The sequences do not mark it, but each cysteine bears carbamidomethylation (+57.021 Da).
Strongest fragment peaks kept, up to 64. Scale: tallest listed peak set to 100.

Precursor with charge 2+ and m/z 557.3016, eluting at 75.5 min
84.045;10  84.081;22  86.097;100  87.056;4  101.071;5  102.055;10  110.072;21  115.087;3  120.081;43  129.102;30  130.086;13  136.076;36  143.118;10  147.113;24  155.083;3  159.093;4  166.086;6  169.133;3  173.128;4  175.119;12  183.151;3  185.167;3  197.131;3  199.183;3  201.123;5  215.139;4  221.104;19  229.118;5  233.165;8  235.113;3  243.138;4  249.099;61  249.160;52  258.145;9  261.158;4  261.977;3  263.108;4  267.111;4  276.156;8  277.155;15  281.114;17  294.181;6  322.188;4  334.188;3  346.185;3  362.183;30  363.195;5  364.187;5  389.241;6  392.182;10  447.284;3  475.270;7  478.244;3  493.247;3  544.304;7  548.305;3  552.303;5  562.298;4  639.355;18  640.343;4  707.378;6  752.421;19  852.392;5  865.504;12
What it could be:
1. (-18.01)-EHLLSYLEK, 70%
Precursor neutral mass: 1112.589 Da
Peak annotations:
imm L/I	86.097
b2	249.099
internal YL-CO	249.160
imm Y	136.076
b3	362.183
y1-H2O	129.102
y1	147.113
imm K-NH3	84.081
imm H	110.072
y6	752.421
a2	221.104
internal YL	277.155
y1-NH3	130.086
y7	865.504
a1	84.045
imm E	102.055
y2-H2O	258.145
y2	276.156
b4	475.270
y3	389.241
internal LS	201.123
y4	552.303
internal LSY	364.187
internal LS-CO	173.128
b5	562.298
a3	334.188

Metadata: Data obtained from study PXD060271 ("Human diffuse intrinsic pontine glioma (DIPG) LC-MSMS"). organism=Homo sapiens. Recorded for this sample: material: cells; extract: anti-Flag immunoprecipitation. Protein cleavage by trypsin. The peptide ions were fragmented by HCD; the mass spectrometer was Q Exactive HF.